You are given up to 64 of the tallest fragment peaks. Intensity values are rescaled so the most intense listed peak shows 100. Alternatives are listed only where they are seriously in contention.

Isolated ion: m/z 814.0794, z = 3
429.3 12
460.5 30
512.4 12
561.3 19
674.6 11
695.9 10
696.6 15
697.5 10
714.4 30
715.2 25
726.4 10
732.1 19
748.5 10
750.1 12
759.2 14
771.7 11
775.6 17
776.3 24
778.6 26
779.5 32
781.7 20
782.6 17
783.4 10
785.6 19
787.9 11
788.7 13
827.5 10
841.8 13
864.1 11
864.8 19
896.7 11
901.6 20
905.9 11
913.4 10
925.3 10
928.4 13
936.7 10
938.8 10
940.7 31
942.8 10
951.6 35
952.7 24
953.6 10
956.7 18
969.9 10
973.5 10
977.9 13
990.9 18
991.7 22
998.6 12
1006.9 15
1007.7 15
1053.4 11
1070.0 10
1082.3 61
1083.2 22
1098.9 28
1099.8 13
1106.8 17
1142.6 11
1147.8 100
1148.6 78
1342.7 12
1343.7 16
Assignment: DLAEEGVLEE[+57.0215]AEFYNITSLIK
Estimated confidence: 45%
Alternatives: DLAEEGVLEEAE[+57.0215]FYNITSLIK 15%; DLAEEGVLE[+57.0215]EAEFYNITSLIK 10%
The peaks do not settle the modification site.
What each peak is (top candidate):
| m/z | ion |
|---|---|
| 1147.8 | b20++ |
| 1082.3 | b19-H2O++ |
| 951.6 | y8 |
| 940.7 | b16++ |
| 460.5 | y4 |
| 714.4 | b7 |
| 1098.9 | y9 |
| 952.7 | y8 13C |
| 561.3 | y5 |
| 956.7 | b9 |
| 1106.8 | y19++ |
| 1006.9 | y17++ |
| 788.7 | y7 |
| 1099.8 | y9 13C |
| 429.3 | b4 |
| 1342.7 | b12 |
| 1142.6 | b10 |
| 674.6 | y6 |
| 864.1 | y14++ |
| 827.5 | b8 |

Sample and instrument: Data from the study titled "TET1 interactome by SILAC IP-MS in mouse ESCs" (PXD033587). The sample originates from Mus musculus. Sample details: material: embryonic stem cells; silac mix: empty vector IP (light) vs Tet1 FLAG IP (heavy). Enzyme used for proteolysis: trypsin. Acquired on LTQ Orbitrap Velos with CID. Low-resolution MS/MS; allow 0.5 m/z on fragment masses.